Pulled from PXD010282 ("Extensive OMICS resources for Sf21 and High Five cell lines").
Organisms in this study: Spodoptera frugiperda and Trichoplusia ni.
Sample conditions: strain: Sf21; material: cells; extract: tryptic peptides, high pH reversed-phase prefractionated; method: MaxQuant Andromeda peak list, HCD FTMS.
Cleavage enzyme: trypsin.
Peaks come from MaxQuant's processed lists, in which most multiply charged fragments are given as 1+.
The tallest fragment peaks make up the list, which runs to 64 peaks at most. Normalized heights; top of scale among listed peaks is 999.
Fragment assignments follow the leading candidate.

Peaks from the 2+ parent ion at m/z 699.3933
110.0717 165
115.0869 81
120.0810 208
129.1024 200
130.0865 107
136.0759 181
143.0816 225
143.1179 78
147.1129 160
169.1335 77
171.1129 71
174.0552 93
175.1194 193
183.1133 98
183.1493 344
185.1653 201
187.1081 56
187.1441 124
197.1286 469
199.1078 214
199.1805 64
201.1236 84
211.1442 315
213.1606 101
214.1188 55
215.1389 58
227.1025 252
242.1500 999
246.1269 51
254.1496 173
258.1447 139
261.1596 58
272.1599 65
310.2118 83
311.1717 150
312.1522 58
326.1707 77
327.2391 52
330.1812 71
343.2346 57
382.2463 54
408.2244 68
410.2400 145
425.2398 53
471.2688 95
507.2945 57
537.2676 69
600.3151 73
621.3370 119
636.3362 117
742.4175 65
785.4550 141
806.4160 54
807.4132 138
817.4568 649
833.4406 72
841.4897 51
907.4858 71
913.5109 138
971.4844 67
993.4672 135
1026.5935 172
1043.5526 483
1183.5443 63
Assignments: a2 at 115.0869, y1-H2O at 129.1024, y1-NH3 at 130.0865, b2 at 143.0816, y1 at 147.1129, y2-NH3 at 201.1236, b3 at 242.1500, internal-VLP at 310.2118, internal-PVN at 311.1717, internal-EPV at 326.1707, y3 at 408.2244, internal-PVNV at 410.2400, y4 at 507.2945, internal-PEPVN at 537.2676, internal-PVNVW[+3.9949] at 600.3151, y5 at 621.3370, internal-PEPVNV at 636.3362, y7 at 817.4568, y9 at 1043.5526
Putative IDs:
1. AAVLPEPVNVW[+3.9949]AK	very likely
Mods: oxidation to kynurenine on W11 | Calculated monoisotopic mass: 1396.7715 Da | Bond coverage: 8 of 12 | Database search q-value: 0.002 | Order taken from the database: P5-E6, P7-V8, W11-A12